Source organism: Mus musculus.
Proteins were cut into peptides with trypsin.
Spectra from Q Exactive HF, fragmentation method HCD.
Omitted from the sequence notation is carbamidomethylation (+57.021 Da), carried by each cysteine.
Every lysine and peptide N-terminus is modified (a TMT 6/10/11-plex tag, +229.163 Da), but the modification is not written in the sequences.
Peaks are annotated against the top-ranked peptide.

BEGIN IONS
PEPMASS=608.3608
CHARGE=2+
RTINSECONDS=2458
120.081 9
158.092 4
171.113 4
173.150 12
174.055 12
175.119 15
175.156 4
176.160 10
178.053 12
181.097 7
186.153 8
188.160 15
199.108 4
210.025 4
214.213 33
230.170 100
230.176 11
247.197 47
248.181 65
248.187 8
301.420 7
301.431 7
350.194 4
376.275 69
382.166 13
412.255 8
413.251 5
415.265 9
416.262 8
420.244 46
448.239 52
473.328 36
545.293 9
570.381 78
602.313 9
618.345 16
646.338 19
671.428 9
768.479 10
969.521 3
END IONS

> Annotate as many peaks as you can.
376.275 -> y1, 473.328 -> y2, 570.381 -> y3, 671.428 -> y4, 768.479 -> y5, 448.239 -> b2, 545.293 -> b3, 646.338 -> b4, 420.244 -> a2, 618.345 -> a4, 171.113 -> int(PT-CO), 181.097 -> int(PT-H2O), 199.108 -> int(PT), 230.170 -> intact tag

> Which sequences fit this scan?
M[Oxidation]APTPPK
Probability correct: 99%
Other candidates: none